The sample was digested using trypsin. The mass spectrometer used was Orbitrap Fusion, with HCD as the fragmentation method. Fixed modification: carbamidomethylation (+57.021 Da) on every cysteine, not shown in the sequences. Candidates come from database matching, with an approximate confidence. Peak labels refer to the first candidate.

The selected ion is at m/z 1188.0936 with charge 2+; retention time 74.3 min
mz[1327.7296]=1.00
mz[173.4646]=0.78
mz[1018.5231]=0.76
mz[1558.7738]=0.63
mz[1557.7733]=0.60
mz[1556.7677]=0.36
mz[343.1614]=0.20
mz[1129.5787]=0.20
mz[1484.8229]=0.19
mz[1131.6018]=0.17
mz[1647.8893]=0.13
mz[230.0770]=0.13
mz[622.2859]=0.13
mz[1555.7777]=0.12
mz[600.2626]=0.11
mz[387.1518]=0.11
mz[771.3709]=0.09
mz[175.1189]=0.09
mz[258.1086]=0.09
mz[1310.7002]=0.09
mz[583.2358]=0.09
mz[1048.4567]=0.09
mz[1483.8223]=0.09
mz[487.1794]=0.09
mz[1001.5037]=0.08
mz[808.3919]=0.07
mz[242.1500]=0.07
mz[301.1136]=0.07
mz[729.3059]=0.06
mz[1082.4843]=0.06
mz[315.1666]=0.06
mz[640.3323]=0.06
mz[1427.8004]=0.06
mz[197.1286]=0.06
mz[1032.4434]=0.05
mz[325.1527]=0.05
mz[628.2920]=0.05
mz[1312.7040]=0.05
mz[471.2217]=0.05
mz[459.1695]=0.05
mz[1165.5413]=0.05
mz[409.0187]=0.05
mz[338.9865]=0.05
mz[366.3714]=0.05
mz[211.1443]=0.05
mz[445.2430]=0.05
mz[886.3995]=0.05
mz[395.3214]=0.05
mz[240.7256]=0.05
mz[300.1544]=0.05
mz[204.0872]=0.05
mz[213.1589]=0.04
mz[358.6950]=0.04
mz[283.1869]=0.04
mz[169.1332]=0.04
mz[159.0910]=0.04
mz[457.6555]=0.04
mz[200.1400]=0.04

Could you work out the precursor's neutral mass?
From (m/z − 1.00728) × 2 we get 2374.173 Da.

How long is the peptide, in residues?
21 residues.

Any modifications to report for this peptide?
No reportable modification.

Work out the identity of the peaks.
230.0770 [b2] | 315.1666 [a3] | 325.1527 [b3-H2O] | 343.1614 [b3] | 387.1518 [QEE internal] | 471.2217 [b4] | 583.2358 [b5-NH3] | 600.2626 [b5] | 622.2859 [y5] | 640.3323 [PLSVEN internal] | 729.3059 [b6] | 808.3919 [y7] | 1001.5037 [y9-NH3] | 1018.5231 [y9] | 1048.4567 [b9] | 1131.6018 [y10] | 1310.7002 [y12-NH3] | 1327.7296 [y12] | 1483.8223 [y14]

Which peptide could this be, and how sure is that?
1) NDLQEEYGVPVIPLSVENMTK: almost certain, 99%

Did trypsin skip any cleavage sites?
Missed sites: 0.

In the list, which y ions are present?
y5, y7, y9, y10, y12 and y14.

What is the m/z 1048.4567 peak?
Identity of m/z 1048.4567: b9 - the first 9 residues (NDLQEEYGV), charge 1+.

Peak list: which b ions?
b2, b3, b4, b5, b6 and b9.